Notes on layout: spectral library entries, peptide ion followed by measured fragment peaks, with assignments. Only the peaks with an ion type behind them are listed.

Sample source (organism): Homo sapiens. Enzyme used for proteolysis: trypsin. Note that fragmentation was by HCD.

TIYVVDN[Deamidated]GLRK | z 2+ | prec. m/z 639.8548
* 130.09 <4> <y1-NH3>
* 136.08 <41> <immonium Y>
* 147.11 <5> <y1>
* 187.14 <100> <a2>
* 215.14 <49> <b2>
* 235.14 <23> <int. YV-CO>
* 249.16 <2> <int. IY-CO>
* 263.14 <12> <int. YV>
* 277.15 <2> <int. IY>
* 378.20 <17> <b3>
* 456.29 <3> <y4-NH3>
* 473.32 <33> <y4>
* 571.32 <3> <y5-NH3>
* 588.35 <33> <y5>
* 703.37 <23> <y6>
* 784.43 <2> <y7-H2O>
* 802.44 <39> <y7>
* 901.51 <19> <y8>
* 1047.55 <2> <y9-NH3>
* 1064.57 <32> <y9>
Confidence in the match: 0.99